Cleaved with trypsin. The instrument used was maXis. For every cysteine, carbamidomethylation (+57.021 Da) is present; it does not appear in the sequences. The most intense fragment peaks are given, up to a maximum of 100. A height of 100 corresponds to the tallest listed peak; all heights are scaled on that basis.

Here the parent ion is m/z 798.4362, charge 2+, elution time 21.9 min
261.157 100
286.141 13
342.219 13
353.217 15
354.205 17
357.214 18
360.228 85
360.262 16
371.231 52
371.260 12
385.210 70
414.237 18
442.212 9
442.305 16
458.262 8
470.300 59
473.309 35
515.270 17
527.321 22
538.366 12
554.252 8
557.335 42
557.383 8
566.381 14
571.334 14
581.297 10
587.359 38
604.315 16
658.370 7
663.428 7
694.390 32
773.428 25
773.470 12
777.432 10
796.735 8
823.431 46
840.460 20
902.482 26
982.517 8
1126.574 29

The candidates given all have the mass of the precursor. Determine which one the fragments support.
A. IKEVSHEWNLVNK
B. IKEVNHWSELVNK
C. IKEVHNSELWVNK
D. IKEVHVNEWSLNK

A, that is, IKEVSHEWNLVNK. b and y ions matched in the spectrum: 12 for A, 6 for B, 5 for C and 4 for D.

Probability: 99%
Explained peaks:
y2	261.157
b3-H2O	353.217
b3-NH3	354.205
int KEV	357.214
y3	360.228
b3	371.231
a4	442.305
b4	470.300
y4	473.309
b5	557.335
y5	587.359
y10-H2O 2+	604.315
b6	694.390
y6	773.428
b7	823.431
y7	902.482
y9	1126.574